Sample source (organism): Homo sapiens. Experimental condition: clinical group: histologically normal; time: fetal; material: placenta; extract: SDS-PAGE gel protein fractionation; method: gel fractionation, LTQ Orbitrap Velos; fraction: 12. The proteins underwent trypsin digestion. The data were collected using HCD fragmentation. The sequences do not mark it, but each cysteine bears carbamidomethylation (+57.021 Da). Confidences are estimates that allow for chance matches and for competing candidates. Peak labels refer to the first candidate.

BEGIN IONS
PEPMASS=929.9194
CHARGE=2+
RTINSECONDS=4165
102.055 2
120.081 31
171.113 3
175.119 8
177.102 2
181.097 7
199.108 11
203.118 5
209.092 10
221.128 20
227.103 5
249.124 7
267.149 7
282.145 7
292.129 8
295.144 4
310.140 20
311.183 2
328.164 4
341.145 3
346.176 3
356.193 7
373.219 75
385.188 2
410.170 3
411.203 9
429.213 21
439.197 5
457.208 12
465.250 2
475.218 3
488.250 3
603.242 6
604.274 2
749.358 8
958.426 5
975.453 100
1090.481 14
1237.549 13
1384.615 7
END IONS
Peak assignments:
  975.453 y8
  373.219 y3
  120.081 F immonium
  310.140 b3-18
  221.128 internal TF-28
  1090.481 y9
  1237.549 y10
  457.208 b4-18
  199.108 a2
  209.092 b2-18
  175.119 y1
  749.358 y6
  249.124 internal TF
  267.149 internal FF-28
  1384.615 y11
  356.193 y3-17
  603.242 internal PENFD
  227.103 b2
  958.426 y8-17
  328.164 internal PTF-18
  295.144 internal FF
  341.145 internal PEN
  346.176 internal PTF
  488.250 y4
  410.170 internal FFD
  475.218 b4
  102.055 a1
  604.274 b5-18
Candidates, best first: {"EPTFFFDPENFDPTR": 0.99}
Modified residues: none; Monoisotopic mass: 1857.8210 Da; Precursor error: +1.8 ppm; Matched intensity: 84%; Bond coverage: 9 of 14; Species: Homo sapiens; Observed mass: 1857.824 Da; Stretches of unproven order: E1-P2, T3-F4, P8-E9, N10-F11, P13-T14